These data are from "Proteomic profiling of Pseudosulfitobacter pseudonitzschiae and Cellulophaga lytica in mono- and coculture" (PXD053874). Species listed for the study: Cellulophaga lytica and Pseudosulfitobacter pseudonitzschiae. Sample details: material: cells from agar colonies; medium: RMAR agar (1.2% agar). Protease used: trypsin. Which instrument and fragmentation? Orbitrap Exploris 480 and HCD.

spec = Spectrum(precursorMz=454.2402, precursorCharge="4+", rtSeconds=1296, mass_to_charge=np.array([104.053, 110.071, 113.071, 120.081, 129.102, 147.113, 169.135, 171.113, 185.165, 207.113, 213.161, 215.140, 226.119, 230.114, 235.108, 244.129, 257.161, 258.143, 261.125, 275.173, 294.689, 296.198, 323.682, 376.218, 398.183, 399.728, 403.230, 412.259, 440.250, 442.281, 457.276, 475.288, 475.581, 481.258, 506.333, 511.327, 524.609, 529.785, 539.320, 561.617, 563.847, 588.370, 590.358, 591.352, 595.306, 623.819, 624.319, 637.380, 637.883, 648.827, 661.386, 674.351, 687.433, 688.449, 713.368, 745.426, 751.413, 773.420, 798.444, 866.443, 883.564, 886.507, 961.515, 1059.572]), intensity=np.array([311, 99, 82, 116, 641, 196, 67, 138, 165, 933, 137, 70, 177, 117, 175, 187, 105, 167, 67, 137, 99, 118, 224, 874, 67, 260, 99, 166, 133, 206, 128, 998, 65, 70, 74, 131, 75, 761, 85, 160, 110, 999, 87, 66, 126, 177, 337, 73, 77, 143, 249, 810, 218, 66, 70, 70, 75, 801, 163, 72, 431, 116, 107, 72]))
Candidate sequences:
* IEFKTETVDYGKVER, 75%
Measured neutral mass: 1812.932 Da
Assigned peaks: 120.081 immonium F; 215.140 a2; 257.161 y4-H2O^2; 403.230 y3; 475.581 y12^3; 524.609 y13^3; 648.827 y11^2; 751.413 y6; 866.443 y7
Probably mixed in: SFDKPVVIVTQK, charge 3, m/z 454.27; its peaks: 147.113 y1; 235.108 b2; 275.173 y2; 376.218 y3; 475.288 y4; 588.370 y5; 674.351 b6; 773.420 b7; 883.564 y8; 886.507 b8